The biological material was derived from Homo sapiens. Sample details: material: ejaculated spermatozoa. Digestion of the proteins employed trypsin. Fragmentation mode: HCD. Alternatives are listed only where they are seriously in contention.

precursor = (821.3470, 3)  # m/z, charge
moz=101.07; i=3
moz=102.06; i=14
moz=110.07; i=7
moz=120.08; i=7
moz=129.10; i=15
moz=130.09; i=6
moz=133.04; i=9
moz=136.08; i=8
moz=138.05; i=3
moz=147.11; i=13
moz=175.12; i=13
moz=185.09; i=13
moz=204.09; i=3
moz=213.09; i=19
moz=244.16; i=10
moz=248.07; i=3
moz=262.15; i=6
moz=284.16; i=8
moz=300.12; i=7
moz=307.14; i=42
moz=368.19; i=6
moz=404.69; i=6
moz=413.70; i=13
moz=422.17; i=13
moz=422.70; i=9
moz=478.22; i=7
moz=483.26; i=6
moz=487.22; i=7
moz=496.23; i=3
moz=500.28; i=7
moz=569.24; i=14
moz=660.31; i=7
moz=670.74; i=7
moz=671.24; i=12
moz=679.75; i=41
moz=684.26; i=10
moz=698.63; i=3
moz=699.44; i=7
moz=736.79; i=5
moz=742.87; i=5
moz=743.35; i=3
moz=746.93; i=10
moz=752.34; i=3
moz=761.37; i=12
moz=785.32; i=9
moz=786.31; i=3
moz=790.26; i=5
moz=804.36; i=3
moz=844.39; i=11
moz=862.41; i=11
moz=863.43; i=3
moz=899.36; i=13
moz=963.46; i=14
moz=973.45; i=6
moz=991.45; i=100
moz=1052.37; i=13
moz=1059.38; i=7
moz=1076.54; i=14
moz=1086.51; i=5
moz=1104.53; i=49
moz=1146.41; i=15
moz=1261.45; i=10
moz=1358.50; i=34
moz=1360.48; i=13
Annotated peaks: y1 (147.11) | y2 (307.14) | y3 (422.17) | y4 (569.24) | y5 (684.26) | y6 (785.32) | y7 (899.36) | y8 (1059.38) | y9 (1146.41) | y10 (1261.45) | y11 (1358.50) | y11++ (679.75) | b4 (500.28) | b5 (660.31) | b6 (761.37) | b7 (862.41) | b8 (991.45) | b8++ (496.23) | b9 (1104.53) | y1-H2O (129.10) | y1-NH3 (130.09) | y11-H2O++ (670.74) | y11-NH3++ (671.24) | b4-NH3 (483.26) | b6-H2O (743.35) | b7-H2O (844.39) | b7-H2O++ (422.70) | b8-H2O (973.45) | b8-H2O++ (487.22) | b9-H2O (1086.51) | a1 (102.06) | a8 (963.46) | a9 (1076.54) | int(PD-CO) (185.09) | int(PD) (213.09) | int(SC[Carbamidomethyl]) (248.07) | int(PDS) (300.12) | F immonium (120.08) | C(cam) immonium (133.04)
Proposed peptide: ERLTC[Carbamidomethyl]TTELPDSC[Carbamidomethyl]NTDFDC[Carbamidomethyl]K (confidence 0.99)
PTMs: carbamidomethylation on C5, carbamidomethylation on C13 and carbamidomethylation on C19
Mass error: -0.2 ppm
Bond coverage: 16 of 19
Protein's organism: Homo sapiens
Measured neutral mass: 2461.019 Da
Order not shown by the fragments: E1-T4